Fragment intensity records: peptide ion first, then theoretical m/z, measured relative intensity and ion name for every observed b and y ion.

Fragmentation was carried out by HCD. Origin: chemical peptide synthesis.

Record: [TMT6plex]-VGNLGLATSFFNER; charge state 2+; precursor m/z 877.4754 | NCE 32
175.119	939	y1
304.162	110	y2
329.239	999	b1
386.260	290	b2
418.204	110	y3
500.303	679	b3
565.273	120	y4
613.387	539	b4
670.409	410	b5
712.341	110	y5
783.493	529	b6
799.373	180	y6
854.530	450	b7
900.421	230	y7
955.577	230	b8
971.458	350	y8
1042.609	190	b9
1084.542	140	y9
1141.564	589	y10
1189.678	180	b10
1254.648	200	y11
1336.746	120	b11
1368.691	130	y12
1425.712	669	y13
1450.789	70	b12
1579.832	240	b13

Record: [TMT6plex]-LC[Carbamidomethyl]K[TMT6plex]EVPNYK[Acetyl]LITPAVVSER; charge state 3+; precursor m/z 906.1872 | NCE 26
175.119	90	y1
343.254	50	b1
379.214	50	y7 2+
391.194	60	y3
429.738	30	y8 2+
430.775	20	b3 2+
490.262	50	y4
495.296	260	b4 2+
544.831	999	b5 2+
589.330	30	y5
593.357	40	b6 2+
627.874	30	y11 2+
650.378	220	b7 2+
660.367	20	y6
709.406	30	y12 2+
731.910	330	b8 2+
757.420	549	y7
814.954	330	y14 2+
816.963	949	b9 2+
858.468	500	y8
864.488	20	y15 2+
873.505	949	b10 2+
930.047	500	b11 2+
971.552	420	y9
980.571	310	b12 2+
989.585	50	b4
1064.616	20	b14 2+
1084.636	270	y10
1088.654	230	b5
1114.150	20	b15 2+
1163.684	10	b16 2+
1187.654	40	y18 2+
1254.742	90	y11
1271.721	20	b18 2+
1299.750	20	b7
1417.805	20	y12
1628.901	90	y14

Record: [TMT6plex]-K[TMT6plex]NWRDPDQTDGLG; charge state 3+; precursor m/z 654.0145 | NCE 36
189.123	166	y2
246.145	36	y3
294.218	24	b1 2+
351.239	24	b2 2+
444.279	36	b3 2+
522.329	71	b4 2+
579.843	666	b5 2+
587.428	24	b1
628.369	83	b6 2+
685.883	619	b7 2+
749.912	155	b8 2+
800.436	95	b9 2+
802.358	24	y8
857.949	606	b10 2+
886.460	999	b11 2+
1158.678	36	b5

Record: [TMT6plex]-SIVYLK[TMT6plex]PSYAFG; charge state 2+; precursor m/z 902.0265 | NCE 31
223.108	70	y2
317.202	340	b1
430.286	500	b2
529.355	420	b3
581.884	999	b6 2+
641.293	170	y6
673.926	240	b8 2+
692.418	330	b4
755.458	619	b9 2+
790.976	559	b10 2+
805.502	270	b5
864.510	410	b11 2+
998.551	310	y7
1162.760	230	b6
1274.698	190	y9
1373.767	120	y10

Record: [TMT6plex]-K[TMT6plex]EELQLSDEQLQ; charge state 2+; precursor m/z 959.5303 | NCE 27
147.076	100	y1
260.160	150	y2
388.219	40	y3
517.262	20	y4
587.428	30	b1
600.374	100	b6 2+
643.890	70	b7 2+
701.403	430	b8 2+
716.471	30	b2
719.321	20	y6
765.924	290	b9 2+
829.954	999	b10 2+
832.405	20	y7
845.513	50	b3
886.496	689	b11 2+
958.597	50	b4
1086.656	60	b5
1199.740	50	b6
1286.772	20	b7
1401.799	30	b8
1530.842	30	b9
1658.900	20	b10